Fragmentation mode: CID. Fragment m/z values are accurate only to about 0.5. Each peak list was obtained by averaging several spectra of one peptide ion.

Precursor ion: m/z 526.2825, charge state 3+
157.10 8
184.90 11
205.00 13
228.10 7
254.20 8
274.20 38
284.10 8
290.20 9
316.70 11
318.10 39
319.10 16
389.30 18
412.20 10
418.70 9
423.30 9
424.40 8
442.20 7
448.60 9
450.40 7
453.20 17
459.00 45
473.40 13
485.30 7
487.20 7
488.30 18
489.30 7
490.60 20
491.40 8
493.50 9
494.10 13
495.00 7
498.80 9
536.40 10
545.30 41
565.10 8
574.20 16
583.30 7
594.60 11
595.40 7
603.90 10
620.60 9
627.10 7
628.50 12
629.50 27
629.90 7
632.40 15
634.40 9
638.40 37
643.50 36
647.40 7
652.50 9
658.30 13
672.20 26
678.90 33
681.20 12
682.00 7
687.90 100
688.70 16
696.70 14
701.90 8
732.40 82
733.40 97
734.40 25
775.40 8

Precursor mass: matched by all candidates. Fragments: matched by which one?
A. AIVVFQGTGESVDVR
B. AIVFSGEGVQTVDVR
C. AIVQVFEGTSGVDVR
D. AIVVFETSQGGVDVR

C fits best.

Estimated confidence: 0.99
Peak assignments: y2 +VR at 274.20 | y3 +D at 389.30 | y4 +V at 488.30 | y5 +G at 545.30 | y6 +S at 632.40 | y6²⁺ at 316.70 | y7 +T at 733.40 | y11²⁺ at 583.30 | y12²⁺ +Q at 647.40 | b3 +AIV at 284.10 | b4 +Q at 412.20 | b9²⁺ at 473.40 | b13²⁺ at 652.50 | b14²⁺ +V at 701.90 | b11-H2O²⁺ at 536.40 | b13-H2O²⁺ at 643.50 | a2 or y1-H2O at 157.10 | y4 M+1 at 489.30 | y7 M+1 at 734.40